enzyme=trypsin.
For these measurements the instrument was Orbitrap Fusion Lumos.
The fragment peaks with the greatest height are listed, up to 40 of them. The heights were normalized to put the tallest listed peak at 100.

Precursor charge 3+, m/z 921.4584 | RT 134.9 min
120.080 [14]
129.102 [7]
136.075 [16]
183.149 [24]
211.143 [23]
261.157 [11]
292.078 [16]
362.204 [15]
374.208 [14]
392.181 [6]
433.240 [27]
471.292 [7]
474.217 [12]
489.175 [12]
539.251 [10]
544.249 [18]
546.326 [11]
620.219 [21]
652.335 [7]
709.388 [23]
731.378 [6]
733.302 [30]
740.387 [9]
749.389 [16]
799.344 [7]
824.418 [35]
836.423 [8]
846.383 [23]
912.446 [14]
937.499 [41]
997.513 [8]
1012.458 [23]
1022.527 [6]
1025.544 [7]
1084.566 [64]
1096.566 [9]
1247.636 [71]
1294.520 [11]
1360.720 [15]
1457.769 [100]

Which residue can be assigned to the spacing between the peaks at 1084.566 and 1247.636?
The residue matching the gap of 163.070 is tyrosine (Y), residue mass 163.063.

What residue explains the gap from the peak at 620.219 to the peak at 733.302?
Spacing 113.083 -> leucine or isoleucine (L/I), residue mass 113.084.

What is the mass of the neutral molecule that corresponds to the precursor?
2761.353 Da; that is (m/z − 1.00728) times 3.

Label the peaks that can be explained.
imm F	120.080
y1-H2O+	129.102
imm Y	136.075
int. PL-CO	183.149
int. PL	211.143
y2+	261.157
b2+	292.078
y3+	362.204
int. PLY	374.208
int. LDY	392.181
y4+	433.240
int. C[+57.0215]VND	489.175
int. YFLD	539.251
y5+	546.326
b5+	620.219
y6+	709.388
b6+	733.302
int. PLYFLD	749.389
y7+	824.418
b7+	846.383
y8+	937.499
y9+	1084.566
y10+	1247.636
y11+	1360.720
y12+	1457.769

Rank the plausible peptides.
1. MC[+57.0215]VNDILTTGAEPLYFLDYIATNK (90%)